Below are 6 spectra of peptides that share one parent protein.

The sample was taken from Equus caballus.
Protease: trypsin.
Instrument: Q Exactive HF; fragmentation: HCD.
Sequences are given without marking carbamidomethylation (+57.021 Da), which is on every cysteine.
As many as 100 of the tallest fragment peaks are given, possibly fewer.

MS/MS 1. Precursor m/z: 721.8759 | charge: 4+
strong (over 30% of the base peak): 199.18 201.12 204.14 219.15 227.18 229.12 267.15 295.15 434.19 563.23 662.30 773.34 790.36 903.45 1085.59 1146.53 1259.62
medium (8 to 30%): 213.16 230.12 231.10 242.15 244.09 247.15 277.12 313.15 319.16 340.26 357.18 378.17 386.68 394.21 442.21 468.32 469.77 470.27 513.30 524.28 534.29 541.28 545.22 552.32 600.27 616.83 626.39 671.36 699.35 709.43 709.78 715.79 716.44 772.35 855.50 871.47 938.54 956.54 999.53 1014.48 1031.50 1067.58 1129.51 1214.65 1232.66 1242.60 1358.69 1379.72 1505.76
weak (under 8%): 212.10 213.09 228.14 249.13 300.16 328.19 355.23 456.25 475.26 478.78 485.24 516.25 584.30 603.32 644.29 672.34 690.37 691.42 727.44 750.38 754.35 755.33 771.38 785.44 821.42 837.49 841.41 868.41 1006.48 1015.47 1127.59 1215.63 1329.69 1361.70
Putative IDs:
  LIIQGTTQTEFFFVIDQLQVEDDGK: 99%
Interpreted peaks:
m/z 662.30: y6
m/z 1146.53: y10
m/z 563.23: y5
m/z 790.36: y7
m/z 199.18: a2
m/z 227.18: b2
m/z 295.15: int. FF
m/z 1259.62: y11
m/z 903.45: y8
m/z 773.34: y7-NH3
m/z 267.15: int. FF-CO
m/z 201.12: int. ID-CO
m/z 204.14: y2
m/z 434.19: y4
m/z 219.15: int. FV-CO
m/z 1085.59: b10
m/z 229.12: int. ID
m/z 357.18: int. IDQ
m/z 244.09: int. DQ
m/z 242.15: int. IQ
m/z 772.35: y7-H2O
m/z 247.15: int. FV
m/z 319.16: y3
m/z 1232.66: b11
m/z 1031.50: y9
m/z 442.21: int. FFF
m/z 1014.48: y9-NH3
m/z 1358.69: y12
m/z 545.22: y5-H2O
m/z 938.54: b9-H2O
m/z 1067.58: b10-H2O
m/z 394.21: int. FFV
m/z 1129.51: y10-NH3
m/z 855.50: b8
m/z 340.26: b3
m/z 956.54: b9
m/z 626.39: b6
m/z 386.68: y7-H2O²⁺
m/z 1379.72: b12
m/z 213.16: int. VI
m/z 709.43: b7-H2O
m/z 231.10: int. TE
m/z 1505.76: y13
m/z 468.32: b4
m/z 230.12: int. TQ
m/z 378.17: int. TEF
m/z 1214.65: b11-H2O
m/z 1242.60: y11-NH3
m/z 277.12: int. EF
m/z 837.49: b8-H2O
m/z 212.10: int. TQ-H2O
m/z 485.24: int. DQLQ
m/z 213.09: int. TE-H2O
m/z 727.44: b7
m/z 1215.63: b11-NH3
m/z 475.26: int. FVID
m/z 249.13: int. EF-CO
m/z 328.19: int. VID
m/z 1006.48: y17-H2O²⁺
m/z 516.25: y9²⁺
m/z 456.25: int. VIDQ
m/z 644.29: y6-H2O
m/z 228.14: int. QV

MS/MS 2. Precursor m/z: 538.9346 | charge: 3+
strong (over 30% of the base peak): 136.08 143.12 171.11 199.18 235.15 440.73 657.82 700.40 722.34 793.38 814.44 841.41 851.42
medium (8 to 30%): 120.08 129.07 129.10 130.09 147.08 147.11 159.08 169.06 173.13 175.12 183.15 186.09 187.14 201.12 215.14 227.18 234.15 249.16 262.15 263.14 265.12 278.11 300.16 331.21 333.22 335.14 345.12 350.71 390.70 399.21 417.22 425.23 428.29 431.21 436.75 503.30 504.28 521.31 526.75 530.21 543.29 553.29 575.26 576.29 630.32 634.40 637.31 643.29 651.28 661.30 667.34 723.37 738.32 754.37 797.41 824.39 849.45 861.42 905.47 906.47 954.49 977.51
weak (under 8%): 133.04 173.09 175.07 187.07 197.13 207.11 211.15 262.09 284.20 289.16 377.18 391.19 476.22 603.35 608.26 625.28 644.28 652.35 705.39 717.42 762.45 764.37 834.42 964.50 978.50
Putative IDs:
  GQCTTLISSNGYVSK: 99%
Interpreted peaks:
m/z 136.08: imm(Y)
m/z 841.41: y8
m/z 234.15: y2
m/z 129.10: y1-H2O
m/z 667.34: y6
m/z 186.09: b2
m/z 754.37: y7
m/z 147.11: y1
m/z 333.22: y3
m/z 661.30: b6
m/z 169.06: b2-NH3
m/z 530.21: b5-H2O
m/z 861.42: b8
m/z 643.29: b6-H2O
m/z 954.49: y9
m/z 335.14: int. NGY
m/z 130.09: y1-NH3
m/z 824.39: y8-NH3
m/z 133.04: imm(C(cam))
m/z 476.22: int. CTTL
m/z 644.28: b6-NH3

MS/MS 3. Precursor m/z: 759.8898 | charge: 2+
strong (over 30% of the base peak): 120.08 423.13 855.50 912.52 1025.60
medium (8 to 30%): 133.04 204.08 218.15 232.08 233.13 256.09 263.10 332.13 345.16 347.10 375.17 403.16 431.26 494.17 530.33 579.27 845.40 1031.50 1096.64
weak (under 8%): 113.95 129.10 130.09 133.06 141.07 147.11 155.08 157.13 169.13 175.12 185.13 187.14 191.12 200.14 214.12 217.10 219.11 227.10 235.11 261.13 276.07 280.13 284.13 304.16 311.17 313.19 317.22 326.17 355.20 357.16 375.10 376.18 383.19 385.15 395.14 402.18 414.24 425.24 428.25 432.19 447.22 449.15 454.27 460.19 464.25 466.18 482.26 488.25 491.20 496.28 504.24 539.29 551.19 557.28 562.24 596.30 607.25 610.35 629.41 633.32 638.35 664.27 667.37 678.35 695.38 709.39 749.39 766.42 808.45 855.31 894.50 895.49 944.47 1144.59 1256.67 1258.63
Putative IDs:
  FDCALGPEVVNVAK: 99%
Interpreted peaks:
m/z 912.52: y9
m/z 855.50: y8
m/z 423.13: b3
m/z 120.08: imm(F)
m/z 1025.60: y10
m/z 133.04: imm(C(cam))
m/z 232.08: int. CA
m/z 431.26: y4
m/z 347.10: int. DCA
m/z 494.17: b4
m/z 345.16: int. CAL
m/z 1096.64: y11
m/z 263.10: b2
m/z 530.33: y5
m/z 218.15: y2
m/z 204.08: int. CA-CO
m/z 460.19: int. DCAL
m/z 383.19: int. GPEV
m/z 326.17: int. PEV
m/z 235.11: a2
m/z 607.25: b5
m/z 276.07: int. DC
m/z 629.41: y6
m/z 147.11: y1
m/z 638.35: int. PEVVNV
m/z 395.14: a3
m/z 466.18: a4
m/z 1256.67: y12
m/z 428.25: y8²⁺
m/z 539.29: int. PEVVN
m/z 317.22: y3
m/z 284.13: int. GPE
m/z 313.19: int. VVN
m/z 425.24: int. PEVV
m/z 129.10: y1-H2O
m/z 200.14: y2-H2O
m/z 227.10: int. PE
m/z 214.12: int. VN
m/z 895.49: y9-NH3
m/z 130.09: y1-NH3
m/z 185.13: int. AL
m/z 894.50: y9-H2O
m/z 157.13: int. AL-CO
m/z 664.27: b6
m/z 414.24: y4-NH3
m/z 402.18: int. CALG
m/z 155.08: int. GP

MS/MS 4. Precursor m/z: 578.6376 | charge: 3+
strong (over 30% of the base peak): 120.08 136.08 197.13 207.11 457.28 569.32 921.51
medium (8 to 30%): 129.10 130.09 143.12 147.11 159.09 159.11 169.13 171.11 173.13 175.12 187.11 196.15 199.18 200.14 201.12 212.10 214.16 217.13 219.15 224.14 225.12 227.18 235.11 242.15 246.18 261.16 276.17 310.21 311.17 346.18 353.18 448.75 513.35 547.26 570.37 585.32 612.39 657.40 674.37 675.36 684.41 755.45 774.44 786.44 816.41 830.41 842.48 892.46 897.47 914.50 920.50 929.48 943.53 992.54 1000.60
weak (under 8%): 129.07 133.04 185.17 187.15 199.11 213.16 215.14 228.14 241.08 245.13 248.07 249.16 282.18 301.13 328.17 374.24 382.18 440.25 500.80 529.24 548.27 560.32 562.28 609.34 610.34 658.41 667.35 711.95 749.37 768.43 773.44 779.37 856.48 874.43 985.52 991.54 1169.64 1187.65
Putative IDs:
  VSISCPFTSANLPNVK: 99%
Interpreted peaks:
m/z 120.08: imm(F)
m/z 457.28: y4
m/z 147.11: y1
m/z 570.37: y5
m/z 129.10: y1-H2O
m/z 842.48: y8
m/z 943.53: y9
m/z 246.18: y2
m/z 684.41: y6
m/z 187.11: b2
m/z 130.09: y1-NH3
m/z 755.45: y7
m/z 159.11: a2
m/z 311.17: int. PNV
m/z 547.26: b5
m/z 585.32: y11-H2O²⁺
m/z 346.18: int. PFT
m/z 529.24: b5-H2O
m/z 874.43: b8-H2O
m/z 440.25: y4-NH3
m/z 1187.65: y11
m/z 282.18: b3-H2O
m/z 133.04: imm(C(cam))
m/z 1169.64: y11-H2O
m/z 328.17: int. PFT-H2O
Probable second peptide in the scan: YAFVNWINK (2+), giving b2 235.11, y2 261.16, y3 374.24, y4 560.32, y6 773.44, y7 920.50, y8 991.54

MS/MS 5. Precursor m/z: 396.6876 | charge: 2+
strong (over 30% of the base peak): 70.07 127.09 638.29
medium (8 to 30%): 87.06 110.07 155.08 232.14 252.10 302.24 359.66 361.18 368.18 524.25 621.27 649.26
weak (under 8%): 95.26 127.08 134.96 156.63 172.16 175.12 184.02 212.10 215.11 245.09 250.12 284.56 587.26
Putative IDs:
  GPNYEGR: 99%
Interpreted peaks:
m/z 70.07: imm(P)
m/z 127.09: a2
m/z 638.29: y5
m/z 524.25: y4
m/z 155.08: b2
m/z 87.06: imm(N)
m/z 232.14: y2
m/z 361.18: y3
m/z 368.18: y6²⁺
m/z 621.27: y5-NH3
m/z 359.66: y6-NH3²⁺
m/z 252.10: b3-NH3
m/z 175.12: y1
m/z 212.10: int. PN
m/z 215.11: y2-NH3

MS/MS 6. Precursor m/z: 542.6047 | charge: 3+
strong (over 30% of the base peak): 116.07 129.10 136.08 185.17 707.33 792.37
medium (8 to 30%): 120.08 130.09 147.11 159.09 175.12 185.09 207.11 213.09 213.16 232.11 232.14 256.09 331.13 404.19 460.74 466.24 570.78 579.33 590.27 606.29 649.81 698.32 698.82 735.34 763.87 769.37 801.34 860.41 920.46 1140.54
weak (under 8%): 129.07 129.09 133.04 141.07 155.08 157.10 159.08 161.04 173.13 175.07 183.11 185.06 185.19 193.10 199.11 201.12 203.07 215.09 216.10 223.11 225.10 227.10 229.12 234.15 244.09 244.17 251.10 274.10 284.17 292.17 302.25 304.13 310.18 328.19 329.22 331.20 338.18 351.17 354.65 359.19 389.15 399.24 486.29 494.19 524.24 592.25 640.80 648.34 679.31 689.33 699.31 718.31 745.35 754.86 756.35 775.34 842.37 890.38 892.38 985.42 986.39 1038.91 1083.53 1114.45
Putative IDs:
  VIDSAGYKGPNYEGR: 99%
Interpreted peaks:
m/z 185.17: a2
m/z 707.33: y13²⁺
m/z 792.37: y7
m/z 136.08: imm(Y)
m/z 649.81: y12²⁺
m/z 920.46: y8
m/z 175.12: y1
m/z 735.34: y6
m/z 213.16: b2
m/z 606.29: y11²⁺
m/z 232.14: y2
m/z 331.13: int. DSAG
m/z 460.74: y8²⁺
m/z 763.87: y14²⁺
m/z 698.82: y13-H2O²⁺ isotope
m/z 570.78: y10²⁺
m/z 698.32: y13-H2O²⁺
m/z 256.09: int. DSA-H2O
m/z 1140.54: y10
m/z 201.12: int. ID-CO
m/z 775.34: y7-NH3
m/z 292.17: int. YK
m/z 328.19: b3
m/z 229.12: int. ID
m/z 203.07: int. DS
m/z 141.07: int. SA-H2O
m/z 310.18: b3-H2O
m/z 216.10: int. SAG
m/z 1083.53: y9
m/z 155.08: int. GP
m/z 159.08: int. SA
m/z 274.10: int. DSA
m/z 185.06: int. DS-H2O
m/z 129.07: int. AG
m/z 640.80: y12-H2O²⁺
m/z 754.86: y14-H2O²⁺
m/z 524.24: y4
m/z 718.31: y6-NH3
m/z 175.07: int. DS-CO

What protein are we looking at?
Polymeric immunoglobulin receptor (PIGR, A0A9L0T780).

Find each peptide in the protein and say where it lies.
GQCTTLISSNGYVSK (162-176), VSISCPFTSANLPNVK (248-263), VIDSAGYKGPNYEGR (277-291), GPNYEGR (285-291), LIIQGTTQTEFFFVIDQLQVEDDGK (294-318), FDCALGPEVVNVAK (356-369).

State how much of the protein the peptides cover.
The peptides include 85 of the 862 residues of the protein (10%).